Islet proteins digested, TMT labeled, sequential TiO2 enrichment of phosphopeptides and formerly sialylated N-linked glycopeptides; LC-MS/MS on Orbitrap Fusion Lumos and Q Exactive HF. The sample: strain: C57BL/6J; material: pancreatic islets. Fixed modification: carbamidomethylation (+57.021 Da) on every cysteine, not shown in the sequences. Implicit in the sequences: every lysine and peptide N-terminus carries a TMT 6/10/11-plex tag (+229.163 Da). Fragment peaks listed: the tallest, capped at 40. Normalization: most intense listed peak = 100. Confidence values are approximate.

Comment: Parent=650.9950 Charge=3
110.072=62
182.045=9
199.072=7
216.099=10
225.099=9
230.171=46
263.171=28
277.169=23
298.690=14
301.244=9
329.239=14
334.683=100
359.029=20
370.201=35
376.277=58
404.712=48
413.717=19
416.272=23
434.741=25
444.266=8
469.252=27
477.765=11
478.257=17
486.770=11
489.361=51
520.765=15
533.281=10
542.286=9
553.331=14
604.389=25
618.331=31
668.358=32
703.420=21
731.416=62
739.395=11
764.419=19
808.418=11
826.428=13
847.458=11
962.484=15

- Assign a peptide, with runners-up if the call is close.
  VSHN[Deamidated]ASVDM[Oxidation]CDLK - 0.99

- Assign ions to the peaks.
  110.07 (immonium H), 225.10 (int(SH)), 230.17 (whole tag), 277.17 (b3++), 301.24 (a1), 329.24 (b1), 334.68 (b4++), 370.20 (b5++), 376.28 (y1), 404.71 (b6-H2O++), 413.72 (b6++), 416.27 (b2), 489.36 (y2), 520.77 (b8++), 553.33 (b3), 604.39 (y3), 668.36 (b4), 739.40 (b5), 764.42 (y4), 808.42 (b6-H2O), 826.43 (b6), 847.46 (y5-CH4SO), 962.48 (y6-CH4SO)

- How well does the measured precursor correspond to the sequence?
  The calculated m/z comes out at 650.9937, for an error of +2.0 ppm.

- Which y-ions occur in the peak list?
  y1, y2, y3 and y4.

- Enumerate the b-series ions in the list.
  b1, b2, b3, b4, b5, b6 and b8.

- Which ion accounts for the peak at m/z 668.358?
  For m/z 668.358, the assignment is b4: the first 4 residues (VSHN), charge 1+.